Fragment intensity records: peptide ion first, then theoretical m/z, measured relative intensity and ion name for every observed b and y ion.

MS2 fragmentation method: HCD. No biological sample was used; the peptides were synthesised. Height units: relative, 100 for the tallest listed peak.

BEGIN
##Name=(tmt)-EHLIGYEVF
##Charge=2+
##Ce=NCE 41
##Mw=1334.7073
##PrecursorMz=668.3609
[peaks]
166.086/6 y1
265.155/2 y2
359.213/14 b1
361.724/4 b4++
390.234/19 b5++
496.272/100 b2
609.356/56 b3
722.440/13 b4
779.461/25 b5
942.525/5 b6
1071.567/3 b7
END

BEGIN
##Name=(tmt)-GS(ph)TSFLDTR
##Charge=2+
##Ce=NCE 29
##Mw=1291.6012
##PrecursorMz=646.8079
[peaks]
175.119/4 y1
276.167/100 y2
287.192/2 b1
391.194/2 y3
454.190/4 b2
504.278/1 y4
642.270/1 b4
651.346/2 y5
738.378/2 y6
789.338/1 b5
839.426/5 y7
1017.449/23 b7
END

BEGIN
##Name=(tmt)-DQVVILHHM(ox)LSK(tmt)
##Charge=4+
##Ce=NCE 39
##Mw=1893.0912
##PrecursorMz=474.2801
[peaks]
345.197/23 b1
376.276/15 y1
430.747/24 y5++
463.308/30 y2
473.256/100 b2
474.622/2 y10+++
499.276/19 y6++
517.813/1 b7++
555.818/8 y7++
572.324/58 b3
576.392/22 y3
612.360/9 y8++
661.894/4 y9++
671.393/15 b4
723.427/8 y4
784.477/3 b5
860.486/5 y5
897.561/2 b6
END

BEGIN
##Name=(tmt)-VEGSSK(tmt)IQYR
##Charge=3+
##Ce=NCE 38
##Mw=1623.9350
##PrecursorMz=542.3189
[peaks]
175.119/91 y1
329.239/33 b1
338.182/11 y2
458.281/29 b2
466.241/6 y3
468.795/3 y5++
512.311/5 y6++
515.303/16 b3
523.816/100 b6++
555.827/3 y7++
579.325/9 y4
580.358/54 b7++
584.338/35 y8++
602.335/7 b4
644.387/59 b8++
648.859/36 y9++
689.367/6 b5
725.919/31 b9++
1167.668/3 y8
1296.711/5 y9
END

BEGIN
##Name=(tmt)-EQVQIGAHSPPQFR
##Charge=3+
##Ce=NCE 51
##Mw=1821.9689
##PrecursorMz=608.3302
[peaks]
175.119/15 y1
322.187/5 y2
359.213/44 b1
450.246/2 y3
470.243/6 y8++
487.271/100 b2
547.299/12 y4
586.340/36 b3
644.352/17 y5
714.398/31 b4
731.383/7 y6
827.482/4 b5
868.442/1 y7
884.504/7 b6
955.541/1 b7
END

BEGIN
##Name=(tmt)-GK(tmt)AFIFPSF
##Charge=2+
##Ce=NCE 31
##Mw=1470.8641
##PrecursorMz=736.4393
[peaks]
166.086/1 y1
253.118/8 y2
350.171/40 y3
431.781/25 b4++
488.323/54 b5++
497.239/13 y4
561.857/100 b6++
610.384/6 b7++
644.450/3 b2
653.900/15 b8++
715.487/5 b3
862.555/22 b4
975.639/38 b5
1122.708/53 b6
END

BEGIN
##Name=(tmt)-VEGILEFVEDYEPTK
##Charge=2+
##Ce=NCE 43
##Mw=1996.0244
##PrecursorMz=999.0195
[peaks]
147.113/27 y1
248.160/42 y2
329.239/30 b1
345.213/34 y3
458.281/37 b2
474.256/1 y4
515.303/70 b3
628.387/86 b4
741.471/55 b5
870.513/100 b6
1017.582/26 b7
1116.650/4 b8
1245.693/2 b9
1360.720/7 b10
END

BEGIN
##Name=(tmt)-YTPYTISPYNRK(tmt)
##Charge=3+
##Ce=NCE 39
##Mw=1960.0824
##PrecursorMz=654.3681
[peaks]
376.276/80 y1
393.234/67 b1
453.772/20 y5++
494.281/78 b2
497.288/21 y6++
604.353/17 y8++
685.885/12 y9++
734.411/100 y10++
754.397/25 b4
784.935/27 y11++
855.445/41 b5
906.536/25 y5
968.529/16 b6
993.568/27 y6
END

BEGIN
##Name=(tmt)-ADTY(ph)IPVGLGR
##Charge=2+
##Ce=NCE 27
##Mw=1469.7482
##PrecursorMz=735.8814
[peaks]
175.119/31 y1
232.140/16 y2
301.207/15 b1
345.224/8 y3
402.246/100 y4
416.234/52 b2
517.282/5 b3
598.367/29 y6
711.451/4 y7
760.312/8 b4
873.396/36 b5
1055.529/27 y9
1069.517/51 b7
1126.538/5 b8
1170.555/6 y10
1239.622/8 b9
1296.644/6 b10
END

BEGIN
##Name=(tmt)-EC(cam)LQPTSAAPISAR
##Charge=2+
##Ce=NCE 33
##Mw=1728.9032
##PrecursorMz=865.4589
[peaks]
175.119/41 y1
246.156/7 y2
333.188/11 y3
359.213/57 b1
446.272/2 y4
519.243/51 b2
543.325/25 y5
614.362/11 y6
632.328/43 b3
685.399/8 y7
760.386/100 b4
772.431/8 y8
857.439/12 b5
873.479/6 y9
958.487/5 b6
970.532/85 y10
1045.519/5 b7
1098.590/20 y11
1116.556/9 b8
1187.593/17 b9
1211.674/8 y12
1371.705/10 y13
1397.730/1 b11
END